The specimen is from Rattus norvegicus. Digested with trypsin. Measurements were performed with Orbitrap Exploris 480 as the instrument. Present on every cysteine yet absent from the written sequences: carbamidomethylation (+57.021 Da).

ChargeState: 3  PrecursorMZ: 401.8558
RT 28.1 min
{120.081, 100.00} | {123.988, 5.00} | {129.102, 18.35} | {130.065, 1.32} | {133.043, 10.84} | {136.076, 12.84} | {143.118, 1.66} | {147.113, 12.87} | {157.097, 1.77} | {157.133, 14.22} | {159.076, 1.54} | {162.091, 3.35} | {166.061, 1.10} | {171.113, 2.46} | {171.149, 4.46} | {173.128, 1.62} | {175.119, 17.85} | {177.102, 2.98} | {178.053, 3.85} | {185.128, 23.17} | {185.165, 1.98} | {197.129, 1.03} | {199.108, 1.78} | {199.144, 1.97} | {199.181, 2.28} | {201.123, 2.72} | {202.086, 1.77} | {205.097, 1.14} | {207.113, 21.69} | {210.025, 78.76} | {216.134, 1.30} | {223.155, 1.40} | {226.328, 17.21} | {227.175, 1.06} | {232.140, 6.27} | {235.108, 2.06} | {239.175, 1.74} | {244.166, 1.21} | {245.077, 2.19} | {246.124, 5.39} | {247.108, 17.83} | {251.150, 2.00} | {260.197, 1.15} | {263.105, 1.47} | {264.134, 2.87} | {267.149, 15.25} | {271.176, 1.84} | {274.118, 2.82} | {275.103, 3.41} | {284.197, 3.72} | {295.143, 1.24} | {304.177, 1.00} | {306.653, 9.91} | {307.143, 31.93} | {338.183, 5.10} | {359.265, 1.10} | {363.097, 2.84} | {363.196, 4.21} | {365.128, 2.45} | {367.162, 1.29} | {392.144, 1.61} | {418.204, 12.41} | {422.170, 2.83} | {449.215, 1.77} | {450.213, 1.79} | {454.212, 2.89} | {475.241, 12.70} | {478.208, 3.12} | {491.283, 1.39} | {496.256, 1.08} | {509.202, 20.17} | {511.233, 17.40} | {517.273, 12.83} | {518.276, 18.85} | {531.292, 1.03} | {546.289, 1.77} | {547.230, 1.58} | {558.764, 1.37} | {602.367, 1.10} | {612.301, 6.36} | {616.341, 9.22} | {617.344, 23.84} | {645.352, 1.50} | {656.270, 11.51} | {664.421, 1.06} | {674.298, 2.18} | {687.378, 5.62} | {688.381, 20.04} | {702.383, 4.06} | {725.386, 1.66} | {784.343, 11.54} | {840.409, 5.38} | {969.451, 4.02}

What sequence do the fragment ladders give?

The precursor has m/z 401.8558 and charge 3+, which gives a neutral mass of 1202.546 Da.

y ladder (C-terminus first), start = water + proton (19.018):
y1 175.119: +156.101 = R
y2 338.183: +163.064 = Y
y3 475.241: +137.058 = H
y4 612.301: +137.060 = H
y5 725.386: +113.085 = L/I
y6 840.409: +115.023 = D
y7 969.451: +129.042 = E
Step from the final y ion to the whole peptide (MH+): 234.10 = a gap (could be A + Y, or F + S, or H + P, in either order)

The steps fix (234.10 Da)EDLHHYR, where a mass stands for residues that they leave open. Leu and Ile weigh the same, so both are written L.

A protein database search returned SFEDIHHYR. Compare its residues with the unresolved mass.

The gap of 234.10 is SF, calculated 234.100.
The peptide's calculated mass is 1202.547 Da.

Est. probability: 0.99
Ion assignments:
175.119	y1
338.183	y2
475.241	y3
612.301	y4
306.653	y4^2
725.386	y5
363.196	y5^2
840.409	y6
969.451	y7
558.764	y8^2
235.108	b2
207.113	a2
392.144	int. FED
120.081	Imm-F
136.076	Imm-Y